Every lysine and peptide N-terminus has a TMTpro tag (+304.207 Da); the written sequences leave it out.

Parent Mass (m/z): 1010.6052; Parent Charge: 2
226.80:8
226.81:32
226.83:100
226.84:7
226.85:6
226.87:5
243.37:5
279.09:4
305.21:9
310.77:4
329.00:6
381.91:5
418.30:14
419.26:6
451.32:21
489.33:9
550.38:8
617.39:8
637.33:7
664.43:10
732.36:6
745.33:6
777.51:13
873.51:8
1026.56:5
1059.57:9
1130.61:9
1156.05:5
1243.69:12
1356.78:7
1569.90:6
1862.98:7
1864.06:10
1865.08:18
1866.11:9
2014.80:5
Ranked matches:
#1 LAQQQADALLNVK, probability 0.99
Modifications: only the fixed ones | Chemical formula: C77[13C]14H156N20[15N]4O26 | Calculated mass: 2019.1974 Da | Mass error: -0.8 ppm | Backbone bonds with an ion: 10 of 12 | Observed mass: 2019.196 Da
Matched peaks: 305.21 is tag ion, 418.30 is b1, 451.32 is y1, 489.33 is b2, 550.38 is y2, 617.39 is b3, 664.43 is y3, 777.51 is y4, 873.51 is b5, 1059.57 is b7, 1130.61 is b8, 1243.69 is b9, 1356.78 is b10, 1569.90 is b12

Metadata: Digest: trypsin. The instrument in this experiment was Orbitrap Fusion Lumos.